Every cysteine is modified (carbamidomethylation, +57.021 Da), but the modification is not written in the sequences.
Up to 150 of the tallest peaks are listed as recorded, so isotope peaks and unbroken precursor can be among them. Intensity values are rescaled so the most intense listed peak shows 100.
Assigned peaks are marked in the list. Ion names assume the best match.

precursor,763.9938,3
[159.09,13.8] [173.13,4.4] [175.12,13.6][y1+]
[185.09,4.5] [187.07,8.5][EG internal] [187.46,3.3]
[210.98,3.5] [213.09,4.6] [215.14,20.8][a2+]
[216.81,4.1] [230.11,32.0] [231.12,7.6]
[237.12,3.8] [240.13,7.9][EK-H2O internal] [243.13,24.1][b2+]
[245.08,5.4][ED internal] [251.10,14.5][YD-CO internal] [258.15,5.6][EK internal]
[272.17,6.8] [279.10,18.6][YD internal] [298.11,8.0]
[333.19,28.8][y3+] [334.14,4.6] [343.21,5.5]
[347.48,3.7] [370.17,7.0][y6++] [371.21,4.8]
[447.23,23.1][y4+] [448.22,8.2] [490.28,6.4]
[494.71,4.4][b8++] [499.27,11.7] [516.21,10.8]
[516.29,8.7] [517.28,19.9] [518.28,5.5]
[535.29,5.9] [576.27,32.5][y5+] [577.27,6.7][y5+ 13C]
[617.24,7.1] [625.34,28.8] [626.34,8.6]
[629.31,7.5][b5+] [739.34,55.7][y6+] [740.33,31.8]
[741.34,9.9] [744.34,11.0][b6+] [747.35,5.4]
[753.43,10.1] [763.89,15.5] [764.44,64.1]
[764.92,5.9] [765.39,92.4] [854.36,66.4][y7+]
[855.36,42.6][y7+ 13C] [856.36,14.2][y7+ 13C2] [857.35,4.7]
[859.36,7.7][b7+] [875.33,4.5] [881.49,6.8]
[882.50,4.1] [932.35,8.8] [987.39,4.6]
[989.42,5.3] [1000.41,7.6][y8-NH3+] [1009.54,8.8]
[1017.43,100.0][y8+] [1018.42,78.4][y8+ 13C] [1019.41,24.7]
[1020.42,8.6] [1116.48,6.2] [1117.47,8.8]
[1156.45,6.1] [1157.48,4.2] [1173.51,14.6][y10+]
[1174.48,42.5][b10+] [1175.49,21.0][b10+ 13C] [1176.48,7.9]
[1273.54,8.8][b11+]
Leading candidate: LEEKEDN[+0.9840]EEGVYDYENTGR
Confidence: 0.98
Elemental formula: C95H140N24O42 | Explained intensity: 54% | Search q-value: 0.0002 | Protein: Filaggrin (FLG, P20930) | Residues: 204-222 | Organism: Homo sapiens | Precursor neutral mass: 2288.960 Da | Residues the ladder does not order: L1-E2, E3-E5, T17-G18

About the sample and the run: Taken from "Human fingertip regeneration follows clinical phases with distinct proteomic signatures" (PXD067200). Sample: Homo sapiens. Human fingertip amputations were treated with a silicone finger cap with a reservoir from which wound fluid was collected at regular intervals during regeneration. Wound fluid proteomes were profiled by gel-based LC-MS/MS to characterize four clinically defined regeneration phases (coagulation, hypergranulation, proliferation, epithelialization). Each wound fluid sample was separated on a gel and cut into several regions that were measured separately. Sample conditions: material: wound fluid; clinical group: fingertip amputation wound; treatment: silicone finger cap. The peptides come from proteins digested with trypsin. Recorded on Q Exactive HF.